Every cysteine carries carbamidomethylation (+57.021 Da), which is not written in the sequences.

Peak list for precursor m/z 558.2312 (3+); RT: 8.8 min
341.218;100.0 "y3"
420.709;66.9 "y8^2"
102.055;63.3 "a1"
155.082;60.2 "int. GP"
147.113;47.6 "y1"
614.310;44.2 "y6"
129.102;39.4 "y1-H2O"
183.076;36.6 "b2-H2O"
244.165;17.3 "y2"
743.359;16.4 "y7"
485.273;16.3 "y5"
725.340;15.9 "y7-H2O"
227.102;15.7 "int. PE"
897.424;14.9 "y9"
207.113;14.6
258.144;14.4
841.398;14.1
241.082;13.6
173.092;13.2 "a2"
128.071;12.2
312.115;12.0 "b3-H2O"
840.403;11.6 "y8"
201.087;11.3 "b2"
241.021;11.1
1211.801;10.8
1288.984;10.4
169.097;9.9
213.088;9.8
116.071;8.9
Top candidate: EAEDDDTGPEEGSPPK
Confidence: 0.99
Lower-ranked matches: none found
Modified residues: none | Monoisotopic mass: 1671.6748 Da | Protein's organism: Homo sapiens | Measured neutral mass: 1671.672 Da

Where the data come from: The sample was taken from Homo sapiens. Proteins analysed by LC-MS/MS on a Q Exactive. Sample details: method: Q Exactive, LC-MS/MS. Cleaved with trypsin. MS/MS fragmentation: HCD.